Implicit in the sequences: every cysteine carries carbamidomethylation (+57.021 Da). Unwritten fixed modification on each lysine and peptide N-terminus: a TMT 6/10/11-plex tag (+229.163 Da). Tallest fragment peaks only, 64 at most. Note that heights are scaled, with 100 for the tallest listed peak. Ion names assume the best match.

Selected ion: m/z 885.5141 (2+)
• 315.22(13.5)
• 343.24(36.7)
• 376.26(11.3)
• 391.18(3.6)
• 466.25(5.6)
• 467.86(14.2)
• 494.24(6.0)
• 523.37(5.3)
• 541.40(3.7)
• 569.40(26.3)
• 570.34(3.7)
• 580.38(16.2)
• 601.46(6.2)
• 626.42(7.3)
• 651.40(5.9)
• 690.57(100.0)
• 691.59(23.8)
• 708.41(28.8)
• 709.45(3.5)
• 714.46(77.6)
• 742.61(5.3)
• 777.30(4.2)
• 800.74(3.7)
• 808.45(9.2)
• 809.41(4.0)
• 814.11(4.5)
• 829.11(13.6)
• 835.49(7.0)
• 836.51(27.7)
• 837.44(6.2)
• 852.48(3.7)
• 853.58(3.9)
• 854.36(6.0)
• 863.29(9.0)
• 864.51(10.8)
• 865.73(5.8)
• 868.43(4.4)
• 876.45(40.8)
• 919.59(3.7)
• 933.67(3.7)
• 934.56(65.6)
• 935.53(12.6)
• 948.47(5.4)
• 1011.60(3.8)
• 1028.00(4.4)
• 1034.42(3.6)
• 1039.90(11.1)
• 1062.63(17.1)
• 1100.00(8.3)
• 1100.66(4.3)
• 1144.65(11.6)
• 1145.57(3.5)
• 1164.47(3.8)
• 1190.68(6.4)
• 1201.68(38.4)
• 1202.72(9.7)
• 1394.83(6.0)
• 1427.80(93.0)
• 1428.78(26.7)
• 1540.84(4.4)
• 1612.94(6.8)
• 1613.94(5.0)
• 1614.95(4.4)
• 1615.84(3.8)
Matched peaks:
mz,ion
315.22,a1
343.24,b1
376.26,y1
467.86,y7++
523.37,y2
541.40,a3
569.40,b3
570.34,b3 isotope
580.38,y3
601.46,y10++
626.42,b4
651.40,y4
690.57,y5-H2O
691.59,y5-H2O isotope
708.41,y5
709.45,y5 isotope
714.46,y12++
808.45,a6
836.51,b6
876.45,parent-H2O++
933.67,b7
934.56,y7
935.53,y7 isotope
1062.63,b8
1144.65,y9
1145.57,y9 isotope
1190.68,b10
1201.68,y10
1202.72,y10 isotope
1394.83,b12
1427.80,y12
1428.78,y12 isotope
Hits:
#1 LPEGPLPEGAGFK	99%
Chemical formula: C77[13C]8H134N16[15N]2O22 | Calculated mass: 1769.0129 Da | Precursor mass error: +0.4 ppm | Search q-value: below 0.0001 | Source protein: Protein AHNAK2 (AHNAK2, Q8IVF2) | Location: 1726-1738 | Organism: Homo sapiens | Observed mass: 1769.014 Da | Residues whose order the peaks leave open: P2-E3, P5-L6

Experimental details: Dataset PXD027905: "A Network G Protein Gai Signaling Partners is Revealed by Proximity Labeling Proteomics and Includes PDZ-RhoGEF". This one is from Homo sapiens. Proteolysis: trypsin. Fragment spectra were generated by CID and measured on Orbitrap Fusion. Fragment m/z values are accurate only to about 0.5.